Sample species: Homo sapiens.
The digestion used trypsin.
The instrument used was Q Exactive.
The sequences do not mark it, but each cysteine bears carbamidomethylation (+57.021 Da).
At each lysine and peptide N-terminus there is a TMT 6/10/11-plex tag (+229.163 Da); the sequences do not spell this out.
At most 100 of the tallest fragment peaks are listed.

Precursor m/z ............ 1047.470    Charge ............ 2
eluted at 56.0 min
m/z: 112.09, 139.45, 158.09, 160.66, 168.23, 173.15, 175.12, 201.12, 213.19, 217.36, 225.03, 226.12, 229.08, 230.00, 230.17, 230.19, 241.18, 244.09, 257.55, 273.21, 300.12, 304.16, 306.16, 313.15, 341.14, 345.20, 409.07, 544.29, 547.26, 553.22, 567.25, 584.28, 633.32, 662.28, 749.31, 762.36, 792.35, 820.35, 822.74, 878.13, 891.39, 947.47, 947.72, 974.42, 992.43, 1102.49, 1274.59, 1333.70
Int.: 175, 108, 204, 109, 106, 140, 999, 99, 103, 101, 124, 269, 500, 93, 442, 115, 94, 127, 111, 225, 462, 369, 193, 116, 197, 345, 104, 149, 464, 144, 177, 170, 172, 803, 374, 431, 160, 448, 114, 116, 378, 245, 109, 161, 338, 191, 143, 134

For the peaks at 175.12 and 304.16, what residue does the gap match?
The spacing of 129.04 matches glutamate (E), whose residue mass is 129.04.

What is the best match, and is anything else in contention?
DSDDSAATPQDETVEER
Match confidence: 0.99
Could also be: none close

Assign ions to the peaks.
imm. R-NH3 = 112.09, y1-NH3 = 158.09, y1 = 175.12, int. TV = 201.12, int. PQ = 226.12, cleaved tag = 230.17, int. QD = 244.09, y2 = 304.16, int. PQD = 341.14, b1 = 345.20, b3 = 547.26, y5 = 633.32, b4 = 662.28, b5 = 749.31, y6 = 762.36, a6 = 792.35, b6 = 820.35, b7 = 891.39, b8-H2O = 974.42, b8 = 992.43, y9 = 1102.49, y11 = 1274.59

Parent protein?
Triple functional domain protein (TRIO, O75962), residues 1817 to 1833.

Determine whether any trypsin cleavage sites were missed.
No missed sites.